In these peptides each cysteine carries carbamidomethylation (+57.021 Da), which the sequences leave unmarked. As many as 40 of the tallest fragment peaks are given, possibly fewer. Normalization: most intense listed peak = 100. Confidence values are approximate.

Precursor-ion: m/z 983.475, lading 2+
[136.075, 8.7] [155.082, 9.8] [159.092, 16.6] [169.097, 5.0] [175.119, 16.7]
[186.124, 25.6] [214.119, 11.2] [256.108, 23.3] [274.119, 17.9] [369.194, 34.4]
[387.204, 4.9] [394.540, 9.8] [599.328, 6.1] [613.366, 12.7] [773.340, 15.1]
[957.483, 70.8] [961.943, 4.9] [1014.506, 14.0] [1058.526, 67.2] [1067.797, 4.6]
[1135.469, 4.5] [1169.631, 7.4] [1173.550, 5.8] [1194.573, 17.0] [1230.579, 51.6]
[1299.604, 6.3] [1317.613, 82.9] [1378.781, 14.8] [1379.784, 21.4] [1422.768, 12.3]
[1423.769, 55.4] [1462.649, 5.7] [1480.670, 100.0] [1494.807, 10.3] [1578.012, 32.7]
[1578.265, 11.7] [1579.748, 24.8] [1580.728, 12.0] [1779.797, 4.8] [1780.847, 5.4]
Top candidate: WSIVYSGDTPSCPELVR
Estimated probability: 0.99
Modifications: only the fixed ones
Formula: C87H132N22O28S
Explained intensity: 63%
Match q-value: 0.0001
From protein: ribonuclease Z (A0A3Q0KDY9)
Residues: 674-690
Precursor neutral mass: 1964.935 Da
Residues the ladder does not order: W1-S2, P10-C12, P13-V16
Peak identities: 136.075 [Imm-Y]; 159.092 [Imm-W]; 175.119 [y(1)]; 256.108 [b(2)-H2O]; 274.119 [b(2)]; 369.194 [b(3)-H2O]; 387.204 [b(3)]; 613.366 [y(5)]; 957.483 [y(8)]; 1058.526 [y(9)]; 1173.550 [y(10)]; 1230.579 [y(11)]; 1299.604 [y(12)-H2O]; 1317.613 [y(12)]; 1480.670 [y(13)]; 1579.748 [y(14)]

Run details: Derived from Schistosoma mansoni. The study maps the proteins of the esophagus and gut of adult Schistosoma mansoni to find vaccine candidates targeted by protective immunity. Dissected esophageal fragments and male heads were compared by shotgun proteomics with the posterior third of the male body, used as a reference proteome for relative quantification. Sample conditions: material: esophageal fragment; time: adult, 45 days after mouse infection. Protease: trypsin.